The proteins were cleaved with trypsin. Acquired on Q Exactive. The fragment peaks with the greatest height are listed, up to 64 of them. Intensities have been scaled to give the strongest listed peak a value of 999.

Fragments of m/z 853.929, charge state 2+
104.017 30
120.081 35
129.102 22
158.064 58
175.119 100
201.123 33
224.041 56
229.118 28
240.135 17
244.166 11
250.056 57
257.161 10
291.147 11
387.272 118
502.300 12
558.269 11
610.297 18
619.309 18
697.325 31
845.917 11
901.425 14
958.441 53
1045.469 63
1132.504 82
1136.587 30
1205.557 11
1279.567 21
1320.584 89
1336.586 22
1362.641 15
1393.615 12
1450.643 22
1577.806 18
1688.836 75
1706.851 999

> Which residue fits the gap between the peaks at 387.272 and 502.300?
A residue mass of 115.027, that of aspartate (D), matches the observed gap of 115.028.

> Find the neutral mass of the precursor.
That works out to 1705.843 Da: (m/z − 1.00728) × 2.

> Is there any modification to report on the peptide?
The answer is no.

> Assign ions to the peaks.
175.119 is y1 | 387.272 is y3 | 502.300 is y4 | 1136.587 is y8 | 1577.806 is y12 | 229.118 is b2 | 1205.557 is b9 | 1320.584 is b10 | 257.161 is y2-NH3 | 1362.641 is y10-NH3 | 201.123 is a2 | 1706.851 is p

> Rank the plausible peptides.
EVVNEWRYEDLVR
Certainty: very high